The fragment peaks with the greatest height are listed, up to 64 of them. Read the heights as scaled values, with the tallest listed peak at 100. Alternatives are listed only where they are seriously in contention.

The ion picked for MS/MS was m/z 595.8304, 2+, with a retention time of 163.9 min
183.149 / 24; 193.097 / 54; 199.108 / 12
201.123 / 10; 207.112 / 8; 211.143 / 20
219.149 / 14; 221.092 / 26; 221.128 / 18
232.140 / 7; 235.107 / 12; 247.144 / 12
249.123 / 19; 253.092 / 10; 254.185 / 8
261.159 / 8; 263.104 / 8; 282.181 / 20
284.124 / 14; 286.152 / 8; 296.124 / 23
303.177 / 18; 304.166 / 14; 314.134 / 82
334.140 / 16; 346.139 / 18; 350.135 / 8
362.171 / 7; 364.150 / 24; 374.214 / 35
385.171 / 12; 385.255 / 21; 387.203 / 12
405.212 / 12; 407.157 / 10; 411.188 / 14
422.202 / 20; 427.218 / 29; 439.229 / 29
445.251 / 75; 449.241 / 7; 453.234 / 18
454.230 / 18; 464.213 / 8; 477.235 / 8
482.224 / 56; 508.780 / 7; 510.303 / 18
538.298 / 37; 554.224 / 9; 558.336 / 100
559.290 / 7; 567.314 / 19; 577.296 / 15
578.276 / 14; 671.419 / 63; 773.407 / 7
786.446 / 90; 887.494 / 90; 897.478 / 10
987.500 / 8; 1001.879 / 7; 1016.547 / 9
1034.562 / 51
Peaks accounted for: {"y6": 558.336, "y8": 786.446, "y9": 887.494, "y5": 445.251, "y7": 671.419, "y10": 1034.562, "y4": 374.214, "internal FTD": 364.150, "internal FT": 249.123, "y11++": 567.314, "internal FT-CO": 221.128, "internal FTD-H2O": 346.139, "y3": 303.177, "b3": 304.166, "internal VF-CO": 219.149, "b4-H2O": 387.203, "b4": 405.212, "internal VF": 247.144, "b11": 1016.547, "internal FTDI": 477.235, "b3-H2O": 286.152, "y2": 232.140, "y10-H2O++": 508.780}
Hits:
1) GVFTDILAAAGR, 99%
Mods: none; Elemental formula: C53H87N15O16; Precursor error: +0.6 ppm; Share of listed intensity explained: 49%; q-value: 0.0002; Peptide ends: one end was not made by the enzyme

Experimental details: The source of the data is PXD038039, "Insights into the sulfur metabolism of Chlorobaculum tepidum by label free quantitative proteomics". The sample was taken from Chlorobaculum tepidum TLS. Experimental condition: material: whole cell lysate; time: 20 hours post incubation. The peptides come from proteins digested with trypsin. Peptide fragmentation: HCD.